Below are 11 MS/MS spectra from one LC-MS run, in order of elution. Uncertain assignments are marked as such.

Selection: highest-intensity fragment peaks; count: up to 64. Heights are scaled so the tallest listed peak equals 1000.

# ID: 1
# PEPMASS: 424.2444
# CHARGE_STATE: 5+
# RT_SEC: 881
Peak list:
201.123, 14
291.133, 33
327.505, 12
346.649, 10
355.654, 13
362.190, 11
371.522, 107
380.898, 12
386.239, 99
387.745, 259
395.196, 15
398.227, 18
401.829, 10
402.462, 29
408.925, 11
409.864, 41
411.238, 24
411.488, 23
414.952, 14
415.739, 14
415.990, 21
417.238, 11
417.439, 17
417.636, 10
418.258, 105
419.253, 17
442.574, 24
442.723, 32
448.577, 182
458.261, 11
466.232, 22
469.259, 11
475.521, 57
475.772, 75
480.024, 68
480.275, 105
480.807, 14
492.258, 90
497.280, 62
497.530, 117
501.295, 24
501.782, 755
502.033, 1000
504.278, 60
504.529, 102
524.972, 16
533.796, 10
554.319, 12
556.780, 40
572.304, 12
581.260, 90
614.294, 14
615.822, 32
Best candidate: ISEKSAGVKAEKDTKERKL
ID confidence: 0.55
Assigned peaks:
mz,ion
201.123,b2
387.745,y6²⁺
448.577,b13³⁺
458.261,b4
501.295,y13³⁺
524.972,y14³⁺

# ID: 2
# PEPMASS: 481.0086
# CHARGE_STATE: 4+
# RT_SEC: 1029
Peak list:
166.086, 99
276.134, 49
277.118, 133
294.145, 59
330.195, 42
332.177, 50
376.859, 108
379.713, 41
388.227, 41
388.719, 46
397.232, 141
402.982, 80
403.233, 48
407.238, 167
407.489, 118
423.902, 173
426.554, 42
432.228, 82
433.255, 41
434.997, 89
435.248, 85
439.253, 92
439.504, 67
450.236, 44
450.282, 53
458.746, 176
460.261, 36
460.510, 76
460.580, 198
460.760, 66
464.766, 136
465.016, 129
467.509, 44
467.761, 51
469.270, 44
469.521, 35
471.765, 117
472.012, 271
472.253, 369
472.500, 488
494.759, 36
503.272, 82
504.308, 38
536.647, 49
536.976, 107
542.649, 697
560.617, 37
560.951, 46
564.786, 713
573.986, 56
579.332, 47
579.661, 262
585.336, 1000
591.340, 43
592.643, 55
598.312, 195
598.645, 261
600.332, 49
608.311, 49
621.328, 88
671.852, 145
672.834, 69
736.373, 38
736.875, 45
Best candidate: KLAHETLPDQEEKRVQ
ID confidence: 0.99
Assigned peaks:
mz,ion
330.195,y5²⁺
332.177,b6-NH3²⁺
376.859,y9³⁺
388.227,b7-H2O²⁺
388.719,b7-NH3²⁺
397.232,b7²⁺
433.255,b4-NH3
450.236,y7-NH3²⁺
450.282,b4
458.746,y7²⁺
494.759,b9-NH3²⁺
503.272,b9²⁺
560.617,y14³⁺
560.951,y14³⁺ iso1
564.786,y9²⁺
598.312,y15³⁺
598.645,y15³⁺ iso1
621.328,y10²⁺
671.852,y11²⁺
736.373,y12²⁺
736.875,y12²⁺ iso1

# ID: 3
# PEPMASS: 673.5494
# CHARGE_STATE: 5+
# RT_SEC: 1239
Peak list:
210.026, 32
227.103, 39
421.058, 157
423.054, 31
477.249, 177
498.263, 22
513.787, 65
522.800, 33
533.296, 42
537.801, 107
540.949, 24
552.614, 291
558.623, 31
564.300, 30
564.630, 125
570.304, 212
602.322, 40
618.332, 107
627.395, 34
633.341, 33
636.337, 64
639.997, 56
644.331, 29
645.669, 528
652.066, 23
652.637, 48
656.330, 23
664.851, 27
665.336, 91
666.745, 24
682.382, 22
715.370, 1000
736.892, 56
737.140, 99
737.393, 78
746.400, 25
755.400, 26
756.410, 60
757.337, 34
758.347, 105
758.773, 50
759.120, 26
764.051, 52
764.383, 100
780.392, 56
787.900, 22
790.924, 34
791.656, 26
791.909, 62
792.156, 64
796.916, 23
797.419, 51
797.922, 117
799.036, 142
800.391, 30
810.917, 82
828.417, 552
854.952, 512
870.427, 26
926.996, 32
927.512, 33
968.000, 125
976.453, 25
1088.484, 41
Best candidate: SIARAKQAAEPKEEAQPEPEEAPAPKKTGTGF
ID confidence: 0.90
Assigned peaks:
mz,ion
227.103,int EP
477.249,y14³⁺
513.787,b10²⁺
537.801,y11²⁺
552.614,y16³⁺
570.304,b16³⁺
602.322,y12²⁺
627.395,b6
645.669,b18³⁺
715.370,y14²⁺
746.400,b14-H2O²⁺
755.400,b14²⁺
764.051,b21³⁺
764.383,b21³⁺ iso1
790.924,b15²⁺
828.417,y16²⁺
854.952,b16²⁺
870.427,y25³⁺
968.000,b18²⁺

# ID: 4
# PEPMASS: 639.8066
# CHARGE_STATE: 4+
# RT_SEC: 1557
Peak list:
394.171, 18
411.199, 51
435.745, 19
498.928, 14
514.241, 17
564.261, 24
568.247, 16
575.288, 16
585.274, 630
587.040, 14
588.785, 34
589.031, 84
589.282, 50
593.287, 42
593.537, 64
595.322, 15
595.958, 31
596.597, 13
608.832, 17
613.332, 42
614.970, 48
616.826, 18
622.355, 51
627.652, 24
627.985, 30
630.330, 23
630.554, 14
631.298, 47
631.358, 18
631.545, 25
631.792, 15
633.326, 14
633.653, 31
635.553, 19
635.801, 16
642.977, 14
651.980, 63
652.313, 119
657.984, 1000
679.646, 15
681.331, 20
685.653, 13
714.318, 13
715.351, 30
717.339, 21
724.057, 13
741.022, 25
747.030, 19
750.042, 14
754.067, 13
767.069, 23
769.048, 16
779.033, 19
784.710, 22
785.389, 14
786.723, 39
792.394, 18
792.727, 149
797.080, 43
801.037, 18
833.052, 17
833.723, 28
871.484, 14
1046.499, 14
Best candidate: RAAGGGDERQEGGGGRRGAEELANW
ID confidence: 0.60
Assigned peaks:
mz,ion
564.261,b11²⁺
568.247,b7-NH3
585.274,b7
614.970,y17³⁺
635.553,parent-NH3⁴⁺
635.801,parent-NH3⁴⁺ iso1
657.984,y18³⁺
714.318,b8
715.351,y14²⁺
784.710,b24³⁺

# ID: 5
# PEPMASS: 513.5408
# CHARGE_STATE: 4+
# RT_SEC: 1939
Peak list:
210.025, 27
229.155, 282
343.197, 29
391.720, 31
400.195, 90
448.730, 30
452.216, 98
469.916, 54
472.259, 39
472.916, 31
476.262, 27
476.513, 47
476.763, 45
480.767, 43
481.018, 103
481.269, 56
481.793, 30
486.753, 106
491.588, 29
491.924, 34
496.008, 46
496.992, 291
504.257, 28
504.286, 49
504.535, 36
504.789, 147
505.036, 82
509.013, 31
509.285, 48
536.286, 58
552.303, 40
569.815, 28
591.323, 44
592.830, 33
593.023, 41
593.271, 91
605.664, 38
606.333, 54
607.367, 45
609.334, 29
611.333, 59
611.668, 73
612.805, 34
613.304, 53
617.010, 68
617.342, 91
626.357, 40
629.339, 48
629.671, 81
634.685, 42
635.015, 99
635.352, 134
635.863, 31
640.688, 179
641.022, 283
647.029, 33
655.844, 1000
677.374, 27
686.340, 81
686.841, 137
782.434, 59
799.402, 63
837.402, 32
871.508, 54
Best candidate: C(cam)AIRPAIPKTPSTKQAQAL
ID confidence: 0.40
Assigned peaks:
mz,ion
391.720,b7²⁺
472.259,y9²⁺
504.286,b9²⁺
509.285,parent-NH3⁴⁺
607.367,y17³⁺
617.010,b17³⁺
617.342,b17³⁺ iso1
626.357,y12-H2O²⁺
635.352,y12²⁺
640.688,b18³⁺
641.022,b18³⁺ iso1
782.434,b7

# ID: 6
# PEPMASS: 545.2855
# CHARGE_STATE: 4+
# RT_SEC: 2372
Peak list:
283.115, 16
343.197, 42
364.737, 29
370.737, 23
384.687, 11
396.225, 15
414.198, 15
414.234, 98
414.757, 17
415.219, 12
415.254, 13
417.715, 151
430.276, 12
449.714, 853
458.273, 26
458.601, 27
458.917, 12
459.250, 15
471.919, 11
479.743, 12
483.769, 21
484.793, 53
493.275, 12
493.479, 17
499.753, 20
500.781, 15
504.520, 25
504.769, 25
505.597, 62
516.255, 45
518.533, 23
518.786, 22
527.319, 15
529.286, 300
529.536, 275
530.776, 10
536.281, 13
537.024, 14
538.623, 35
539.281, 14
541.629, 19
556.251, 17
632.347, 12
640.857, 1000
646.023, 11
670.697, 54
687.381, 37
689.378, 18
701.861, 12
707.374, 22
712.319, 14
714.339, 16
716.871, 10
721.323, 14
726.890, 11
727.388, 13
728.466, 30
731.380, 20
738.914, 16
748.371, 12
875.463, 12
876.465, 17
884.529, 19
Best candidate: RAAVERQLIQDARDARM(ox)Y
ID confidence: 0.60
Assigned peaks:
mz,ion
414.198,y6²⁺
417.715,y7-CH4SO²⁺
449.714,y7²⁺
529.286,parent-CH4SO⁴⁺
529.536,parent-CH4SO⁴⁺ iso1
541.629,b14³⁺
556.251,y4
632.347,b11-NH3²⁺
640.857,b11²⁺
748.371,y12²⁺

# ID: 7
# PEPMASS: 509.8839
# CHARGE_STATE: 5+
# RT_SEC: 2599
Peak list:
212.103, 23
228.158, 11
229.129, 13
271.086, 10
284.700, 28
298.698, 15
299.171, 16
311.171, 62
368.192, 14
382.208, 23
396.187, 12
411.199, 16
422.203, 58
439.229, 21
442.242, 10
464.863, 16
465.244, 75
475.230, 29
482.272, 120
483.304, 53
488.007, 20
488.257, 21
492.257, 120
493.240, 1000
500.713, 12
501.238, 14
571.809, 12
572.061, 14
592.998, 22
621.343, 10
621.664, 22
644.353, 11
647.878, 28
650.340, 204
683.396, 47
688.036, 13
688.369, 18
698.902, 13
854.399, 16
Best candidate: VRQVISGVDLM(ox)RHPKYNKGLAF at M+1
ID confidence: 0.35
Assigned peaks:
mz,ion
298.698,b5²⁺
483.304,b4
650.340,y17³⁺
688.036,y18³⁺
688.369,y18³⁺ iso1

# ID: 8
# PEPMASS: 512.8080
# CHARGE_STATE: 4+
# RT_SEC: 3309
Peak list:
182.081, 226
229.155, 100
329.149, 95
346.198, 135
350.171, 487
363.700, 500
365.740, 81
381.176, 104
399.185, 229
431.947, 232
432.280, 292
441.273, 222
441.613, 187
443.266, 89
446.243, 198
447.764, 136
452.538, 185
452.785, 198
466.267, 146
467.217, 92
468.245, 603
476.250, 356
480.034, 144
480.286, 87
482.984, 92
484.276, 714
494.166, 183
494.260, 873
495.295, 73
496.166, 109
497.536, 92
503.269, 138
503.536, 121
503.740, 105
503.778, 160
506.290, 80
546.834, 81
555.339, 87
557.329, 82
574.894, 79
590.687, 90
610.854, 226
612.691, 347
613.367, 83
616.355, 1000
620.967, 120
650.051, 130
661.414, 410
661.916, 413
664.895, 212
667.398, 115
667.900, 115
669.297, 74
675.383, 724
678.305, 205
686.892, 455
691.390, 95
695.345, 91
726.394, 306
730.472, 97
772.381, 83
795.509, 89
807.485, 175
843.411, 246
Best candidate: VIKPGKGTKLGEIPNVHFL at M+1
ID confidence: 0.30
Assigned peaks:
mz,ion
363.700,y6²⁺
476.250,y8-NH3²⁺
650.051,y18³⁺
661.414,b13²⁺
661.916,b13²⁺ iso1
675.383,y12-H2O²⁺
726.394,y6
807.485,b16-H2O²⁺

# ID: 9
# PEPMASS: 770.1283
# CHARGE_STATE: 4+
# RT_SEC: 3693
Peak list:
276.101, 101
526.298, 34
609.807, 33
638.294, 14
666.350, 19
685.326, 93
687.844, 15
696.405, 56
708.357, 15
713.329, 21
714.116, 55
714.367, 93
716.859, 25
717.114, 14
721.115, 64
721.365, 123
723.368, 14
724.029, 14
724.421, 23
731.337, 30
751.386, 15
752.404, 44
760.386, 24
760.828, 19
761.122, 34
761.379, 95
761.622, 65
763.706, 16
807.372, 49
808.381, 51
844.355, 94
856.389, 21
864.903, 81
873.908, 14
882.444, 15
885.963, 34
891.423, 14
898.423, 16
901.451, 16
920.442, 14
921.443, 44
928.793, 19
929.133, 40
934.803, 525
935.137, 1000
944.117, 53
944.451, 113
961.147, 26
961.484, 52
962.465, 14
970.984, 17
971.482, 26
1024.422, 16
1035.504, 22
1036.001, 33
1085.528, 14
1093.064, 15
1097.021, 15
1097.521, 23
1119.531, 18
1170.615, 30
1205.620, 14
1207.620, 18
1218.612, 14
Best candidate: TKATC(cam)DTIVEVLNGGDATKPRTLDSGTPC(cam)
ID confidence: 0.60
Assigned peaks:
mz,ion
276.101,y2
609.807,b11²⁺
666.350,b12²⁺
714.367,b13-H2O²⁺
723.368,b13²⁺
808.381,y16-NH3²⁺
864.903,b17-NH3²⁺
873.908,y17²⁺
891.423,b8
921.443,y18-H2O²⁺
934.803,b27³⁺
935.137,b27³⁺ iso1
970.984,y19-H2O²⁺
971.482,y19-H2O²⁺ iso1
1035.504,y20-H2O²⁺
1036.001,y20-NH3²⁺
1085.528,y21-NH3²⁺
1119.531,b10
1218.612,b11

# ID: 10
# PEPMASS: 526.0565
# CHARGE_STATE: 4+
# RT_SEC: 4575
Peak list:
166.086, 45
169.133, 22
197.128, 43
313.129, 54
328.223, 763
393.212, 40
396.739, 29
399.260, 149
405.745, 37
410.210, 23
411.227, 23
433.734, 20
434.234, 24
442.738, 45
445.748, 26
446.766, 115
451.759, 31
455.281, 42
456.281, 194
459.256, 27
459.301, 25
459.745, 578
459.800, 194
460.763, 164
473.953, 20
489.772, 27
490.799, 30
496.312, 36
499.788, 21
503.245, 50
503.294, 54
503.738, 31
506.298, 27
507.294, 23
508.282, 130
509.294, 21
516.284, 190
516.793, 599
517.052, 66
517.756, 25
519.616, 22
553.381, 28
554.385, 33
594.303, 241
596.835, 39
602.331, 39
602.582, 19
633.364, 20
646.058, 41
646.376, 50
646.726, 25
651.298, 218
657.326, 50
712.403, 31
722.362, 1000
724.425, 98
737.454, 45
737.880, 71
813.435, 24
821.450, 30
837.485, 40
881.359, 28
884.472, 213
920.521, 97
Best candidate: unknown

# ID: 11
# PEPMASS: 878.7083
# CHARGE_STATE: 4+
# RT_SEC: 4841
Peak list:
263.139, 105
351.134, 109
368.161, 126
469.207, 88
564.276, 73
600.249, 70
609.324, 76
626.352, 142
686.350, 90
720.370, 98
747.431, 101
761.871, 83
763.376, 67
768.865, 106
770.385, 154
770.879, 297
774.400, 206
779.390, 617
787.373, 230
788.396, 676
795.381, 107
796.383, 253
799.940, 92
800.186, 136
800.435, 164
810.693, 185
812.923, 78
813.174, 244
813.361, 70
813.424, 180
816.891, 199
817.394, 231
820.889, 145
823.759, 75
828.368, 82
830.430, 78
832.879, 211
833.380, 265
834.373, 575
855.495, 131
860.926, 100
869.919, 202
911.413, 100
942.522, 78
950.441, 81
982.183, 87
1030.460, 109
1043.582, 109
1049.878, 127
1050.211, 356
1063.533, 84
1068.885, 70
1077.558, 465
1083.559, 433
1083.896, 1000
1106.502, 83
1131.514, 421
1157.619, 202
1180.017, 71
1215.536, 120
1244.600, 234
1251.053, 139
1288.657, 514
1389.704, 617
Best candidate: GSTPEEQARRRAADDPVLKVPITSELGC(cam)ITPF at M+1
ID confidence: 0.60
Assigned peaks:
mz,ion
263.139,y2
763.376,b14²⁺
820.889,b15²⁺
1049.878,b29³⁺
1050.211,b29³⁺ iso1
1077.558,y20-H2O²⁺
1083.559,b30³⁺
1083.896,b30³⁺ iso1

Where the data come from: The analysed material came from Chlamydomonas reinhardtii. Sample details: run type: fraction series; strain: UTEX 90; material: whole-cell native extract; treatment: DSSO crosslinking (0.5 mM, 1 hour); extract: size exclusion chromatography fraction of native extract; fraction: SEC fraction 14. Enzymatic digestion was performed using chymotrypsin. MS/MS on Orbitrap Fusion Lumos, fragmentation by CID.